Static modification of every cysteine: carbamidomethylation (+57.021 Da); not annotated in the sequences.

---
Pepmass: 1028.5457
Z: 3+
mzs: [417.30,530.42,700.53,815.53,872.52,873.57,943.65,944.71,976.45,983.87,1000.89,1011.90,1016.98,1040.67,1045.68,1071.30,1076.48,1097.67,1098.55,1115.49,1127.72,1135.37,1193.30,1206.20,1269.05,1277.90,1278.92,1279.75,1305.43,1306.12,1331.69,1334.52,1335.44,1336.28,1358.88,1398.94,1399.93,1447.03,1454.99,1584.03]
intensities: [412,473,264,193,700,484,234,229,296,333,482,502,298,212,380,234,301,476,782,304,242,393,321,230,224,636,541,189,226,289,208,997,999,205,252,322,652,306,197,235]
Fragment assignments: y3+ +ELR (417.30); y4+ +I (530.42); y6+ +GL (700.53); y7+ +D (815.53); y8+ +G (872.52); y9+ +A (943.65); y11+ +AT (1115.49); y24++ (1193.30); b16+ (1584.03); b22++ (1071.30); b24++ +AG (1135.37); b27++ +DGL (1277.90); b28++ +I (1334.52); b29++ +E (1398.94); b20-H2O++ or b20-NH3++ (976.45); b23-H2O++ or y11-H2O+ (1097.67); b27-H2O++ or b27-NH3++ (1269.05); y8+ 13C (873.57)
Putative peptide: (carb)-AAIISAEGDSKAAELIANSLATAGDGLIELR
Confidence in the match: long shot

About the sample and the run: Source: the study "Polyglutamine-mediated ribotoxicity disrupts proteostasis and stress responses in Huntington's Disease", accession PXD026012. The study's record names Homo sapiens and Mus musculus. The protein sample was treated with trypsin for digestion. MS2 resolution: low (0.5 m/z tolerance).